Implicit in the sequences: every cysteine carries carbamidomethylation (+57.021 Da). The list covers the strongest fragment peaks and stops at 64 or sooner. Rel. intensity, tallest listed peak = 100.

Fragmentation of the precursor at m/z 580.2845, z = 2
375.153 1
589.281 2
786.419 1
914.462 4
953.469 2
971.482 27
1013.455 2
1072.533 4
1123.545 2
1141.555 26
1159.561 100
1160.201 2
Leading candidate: STGEK(hib)GFGYK
Probability: 90%
Modified residues: hydroxyisobutyrylation on K5; Calculated mass: 1158.5557 Da; Matched intensity: 82%; Bond coverage: 6 of 9; Organism: Mus musculus; Precursor neutral mass: 1158.554 Da; Cleavage: one end was not made by the enzyme
Marked peaks:
1159.561,p
971.482,y8
1072.533,y9
914.462,y7
589.281,b5
953.469,y8-H2O
1013.455,b9
375.153,b4

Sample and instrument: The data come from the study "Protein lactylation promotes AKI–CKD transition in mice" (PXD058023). This sample is of Mus musculus origin. Sample conditions: material: kidney. Digest: trypsin. Data acquired on timsTOF Pro. Note that fragments of known charge are reported as if singly charged.